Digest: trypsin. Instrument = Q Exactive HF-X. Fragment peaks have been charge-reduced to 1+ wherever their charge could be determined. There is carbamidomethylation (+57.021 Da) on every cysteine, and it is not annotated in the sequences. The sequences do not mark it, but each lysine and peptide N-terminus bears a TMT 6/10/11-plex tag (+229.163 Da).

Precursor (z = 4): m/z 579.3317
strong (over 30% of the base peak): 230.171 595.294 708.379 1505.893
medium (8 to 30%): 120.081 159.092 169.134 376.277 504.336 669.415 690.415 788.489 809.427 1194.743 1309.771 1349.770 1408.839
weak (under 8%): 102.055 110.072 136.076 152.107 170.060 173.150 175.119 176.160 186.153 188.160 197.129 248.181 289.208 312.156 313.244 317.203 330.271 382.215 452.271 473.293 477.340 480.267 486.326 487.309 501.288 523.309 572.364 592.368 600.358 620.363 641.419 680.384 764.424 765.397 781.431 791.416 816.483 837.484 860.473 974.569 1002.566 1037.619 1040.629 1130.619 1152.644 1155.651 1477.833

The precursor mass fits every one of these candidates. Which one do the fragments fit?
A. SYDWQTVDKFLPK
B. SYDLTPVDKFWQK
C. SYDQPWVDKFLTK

SYDLTPVDKFWQK, candidate B. Matched b and y ions: 5 for A, 14 for B and 4 for C.

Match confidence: near certain, 99%
Peaks accounted for: 595.294 -> b3; 230.171 -> whole tag; 1505.893 -> y8; 708.379 -> b4; 376.277 -> y1; 504.336 -> y2; 1194.743 -> y5; 1309.771 -> y6; 669.415 -> internal PVDK; 809.427 -> b5; 690.415 -> y3; 169.134 -> internal PV-CO; 120.081 -> immonium F; 1408.839 -> y7; 159.092 -> immonium W; 480.267 -> b2; 317.203 -> b1; 487.309 -> y2-NH3; 837.484 -> y4; 473.293 -> internal DK; 816.483 -> internal PVDKF; 312.156 -> internal PVD; 680.384 -> a4; 791.416 -> b5-H2O; 197.129 -> internal PV; 781.431 -> a5; 136.076 -> immonium Y; 572.364 -> internal VDK; 620.363 -> internal DKF; 452.271 -> a2; 1002.566 -> internal PVDKFW; 1477.833 -> b9; 289.208 -> a1; 486.326 -> y2-H2O